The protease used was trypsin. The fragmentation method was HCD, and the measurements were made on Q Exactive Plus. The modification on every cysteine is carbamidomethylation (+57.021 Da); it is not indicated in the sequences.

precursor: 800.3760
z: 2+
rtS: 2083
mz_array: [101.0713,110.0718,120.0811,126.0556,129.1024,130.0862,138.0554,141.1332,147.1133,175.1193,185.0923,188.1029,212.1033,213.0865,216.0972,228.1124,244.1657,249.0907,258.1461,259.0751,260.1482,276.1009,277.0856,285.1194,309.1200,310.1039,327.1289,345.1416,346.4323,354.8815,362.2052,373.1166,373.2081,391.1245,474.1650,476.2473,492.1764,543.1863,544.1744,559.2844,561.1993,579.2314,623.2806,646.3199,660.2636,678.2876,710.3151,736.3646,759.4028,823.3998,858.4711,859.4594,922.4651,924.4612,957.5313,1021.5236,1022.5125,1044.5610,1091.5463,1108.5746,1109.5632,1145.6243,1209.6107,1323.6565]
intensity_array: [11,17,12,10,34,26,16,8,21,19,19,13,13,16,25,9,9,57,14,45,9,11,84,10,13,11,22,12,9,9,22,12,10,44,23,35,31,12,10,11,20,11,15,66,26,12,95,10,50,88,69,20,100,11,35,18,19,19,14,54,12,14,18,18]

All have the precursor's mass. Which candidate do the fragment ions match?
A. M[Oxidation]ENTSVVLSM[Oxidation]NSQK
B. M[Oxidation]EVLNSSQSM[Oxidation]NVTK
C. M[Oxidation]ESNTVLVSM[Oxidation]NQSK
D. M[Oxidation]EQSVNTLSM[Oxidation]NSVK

A. Counting the matched b and y ions gives 15 for A, 4 for B, 10 for C and 5 for D.

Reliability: very strong, 99%
Identified fragments: 922.4651 [y8] | 710.3151 [y6] | 823.3998 [y7] | 277.0856 [b2] | 858.4711 [y8-CH4SO] | 646.3199 [y6-CH4SO] | 249.0907 [a2] | 1108.5746 [y10] | 759.4028 [y7-CH4SO] | 259.0751 [b2-H2O] | 391.1245 [b3] | 957.5313 [y9-CH4SO] | 476.2473 [y4] | 129.1024 [y1-H2O] | 492.1764 [b4] | 130.0862 [y1-NH3] | 660.2636 [b6-H2O] | 216.0972 [int. NT] | 474.1650 [b4-H2O] | 362.2052 [y3] | 327.1289 [b3-CH4SO] | 147.1133 [y1] | 561.1993 [b5-H2O] | 1323.6565 [y12] | 1209.6107 [y11] | 1021.5236 [y9] | 213.0865 [b2-CH4SO] | 623.2806 [y5] | 258.1461 [y2-NH3] | 1091.5463 [y10-NH3] | 1145.6243 [y11-CH4SO] | 188.1029 [int. NT-CO] | 345.1416 [int. ENT] | 373.1166 [b3-H2O] | 678.2876 [b6] | 101.0713 [imm(Q)] | 559.2844 [y5-CH4SO]